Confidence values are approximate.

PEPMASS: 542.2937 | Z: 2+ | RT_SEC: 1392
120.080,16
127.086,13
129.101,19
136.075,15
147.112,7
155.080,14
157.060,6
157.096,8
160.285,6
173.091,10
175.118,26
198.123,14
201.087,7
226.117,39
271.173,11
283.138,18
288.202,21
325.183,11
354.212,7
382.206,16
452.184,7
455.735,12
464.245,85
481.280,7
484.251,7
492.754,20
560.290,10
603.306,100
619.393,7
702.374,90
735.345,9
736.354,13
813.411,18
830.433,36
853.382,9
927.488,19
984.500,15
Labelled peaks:
175.118 → y1
288.202 → y2
603.306 → y5
702.374 → y6
830.433 → y7
927.488 → y8
464.245 → y8(2+)
984.500 → y9
492.754 → y9(2+)
157.096 → b2
382.206 → b4
271.173 → y2-NH3
813.411 → y7-NH3
455.735 → y8-NH3(2+)
129.101 → a2
354.212 → a4
127.086 → internal GP-CO
155.080 → internal GP
198.123 → internal PQ-CO
226.117 → internal PQ
283.138 → internal GPQ
325.183 → internal PQV
Candidate: VGPQVGEELR 99%
Modifications: none; Monoisotopic mass: 1082.5720 Da; Precursor error: +0.8 ppm; Cleavages seen: 7 of 9; Measured neutral mass: 1082.573 Da; Stretches of unproven order: G6-E8

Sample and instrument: The protease used was trypsin. Instrument = Orbitrap Exploris 480; fragmentation = HCD.